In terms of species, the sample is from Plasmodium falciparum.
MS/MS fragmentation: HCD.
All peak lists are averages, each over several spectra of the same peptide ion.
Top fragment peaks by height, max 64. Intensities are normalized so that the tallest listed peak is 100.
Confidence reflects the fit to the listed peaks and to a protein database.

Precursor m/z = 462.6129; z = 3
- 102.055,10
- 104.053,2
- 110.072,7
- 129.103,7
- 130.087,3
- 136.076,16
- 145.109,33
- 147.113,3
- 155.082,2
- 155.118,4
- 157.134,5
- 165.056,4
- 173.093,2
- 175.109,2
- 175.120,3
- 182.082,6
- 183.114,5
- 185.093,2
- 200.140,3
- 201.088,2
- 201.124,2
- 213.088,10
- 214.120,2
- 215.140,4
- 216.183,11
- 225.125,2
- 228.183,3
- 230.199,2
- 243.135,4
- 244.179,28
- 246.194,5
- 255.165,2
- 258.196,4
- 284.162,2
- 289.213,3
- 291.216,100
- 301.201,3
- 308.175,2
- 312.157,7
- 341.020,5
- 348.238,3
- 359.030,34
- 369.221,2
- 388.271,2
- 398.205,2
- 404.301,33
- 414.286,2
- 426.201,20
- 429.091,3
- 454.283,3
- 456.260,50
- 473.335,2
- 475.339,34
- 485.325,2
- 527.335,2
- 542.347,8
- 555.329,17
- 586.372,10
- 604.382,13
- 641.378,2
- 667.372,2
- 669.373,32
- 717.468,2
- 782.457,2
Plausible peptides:
1. [iTRAQ4plex]-VPDVNIEAIK[iTRAQ4plex] - 99%
Molecular formula: C57[13C]6H108N14[15N]2O18
Calculated mass: 1384.8170 Da
Explained intensity: 72%
Order taken from the database: P2-D3
What each peak is:
| m/z | ion |
|---|---|
| 102.06 | E immonium |
| 145.11 | tag ion |
| 173.09 | internal-EA-CO |
| 185.09 | internal-PD-CO |
| 201.09 | internal-EA |
| 213.09 | internal-PD |
| 214.12 | internal-VN |
| 215.14 | internal-IE-CO |
| 216.18 | a1 |
| 225.13 | internal-IE-H2O |
| 243.14 | internal-IE |
| 244.18 | b1 |
| 291.22 | y1 |
| 312.16 | internal-PDV |
| 404.30 | y2 |
| 426.20 | internal-PDVN |
| 456.26 | b3 |
| 475.34 | y3 |
| 527.34 | a4 |
| 555.33 | b4 |
| 586.37 | y4-H2O |
| 604.38 | y4 |
| 641.38 | a5 |
| 669.37 | b5 |
| 717.47 | y5 |
| 782.46 | b6 |